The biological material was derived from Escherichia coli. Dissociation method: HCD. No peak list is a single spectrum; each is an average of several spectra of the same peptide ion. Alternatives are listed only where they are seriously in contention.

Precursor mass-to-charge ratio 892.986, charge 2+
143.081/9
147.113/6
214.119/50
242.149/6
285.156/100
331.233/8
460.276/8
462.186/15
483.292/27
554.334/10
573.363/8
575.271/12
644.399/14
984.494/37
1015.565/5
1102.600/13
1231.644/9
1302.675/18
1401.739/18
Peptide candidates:
1) (carb)-VAAVVAESEEIALEALK, firm, 99%
Monoisotopic mass: 1783.9567 Da | Share of listed intensity explained: 83% | Bond coverage: 13 of 16 | Protein's organism: Escherichia coli
Fragment matches:
143.081/9 = b1
147.113/6 = y1
214.119/50 = b2
242.149/6 = int(AAV)
285.156/100 = b3
331.233/8 = y3
460.276/8 = y4
462.186/15 = unassigned
483.292/27 = b5
554.334/10 = b6
573.363/8 = y5
575.271/12 = unassigned
644.399/14 = y6
984.494/37 = unassigned
1015.565/5 = y9
1102.600/13 = y10
1231.644/9 = y11
1302.675/18 = y12
1401.739/18 = y13